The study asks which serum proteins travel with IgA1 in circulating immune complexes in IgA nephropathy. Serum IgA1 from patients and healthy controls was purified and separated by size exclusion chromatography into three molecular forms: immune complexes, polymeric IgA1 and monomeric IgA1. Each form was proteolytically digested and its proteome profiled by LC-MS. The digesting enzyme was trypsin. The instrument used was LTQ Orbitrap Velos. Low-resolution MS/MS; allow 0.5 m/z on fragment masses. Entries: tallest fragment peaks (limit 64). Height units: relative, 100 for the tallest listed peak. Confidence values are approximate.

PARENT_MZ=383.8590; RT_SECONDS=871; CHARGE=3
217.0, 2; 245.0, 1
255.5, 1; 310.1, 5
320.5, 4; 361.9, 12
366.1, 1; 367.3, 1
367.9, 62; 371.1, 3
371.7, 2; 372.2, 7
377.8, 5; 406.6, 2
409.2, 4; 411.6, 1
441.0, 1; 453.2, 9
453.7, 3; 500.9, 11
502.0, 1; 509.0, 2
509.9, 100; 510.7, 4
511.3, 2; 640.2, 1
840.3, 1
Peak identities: 310.1 is y(2)+, 409.2 is y(3)+, 453.2 is y(7)++, 509.9 is y(8)++, 511.3 is b(4)+, 640.2 is b(5)+, 371.1 is b(6)++, 840.3 is b(7)+, 500.9 is y(8)-H2O++, 361.9 is b(6)-H2O++, 377.8 is precursor-H2O+++
Hits:
  MLHEETVYK | 0.99
Modified residues: none; Intensity explained: 62%; Measured neutral mass: 1148.555 Da; Order not fixed by the main ion series: H3-E4, Y8-K9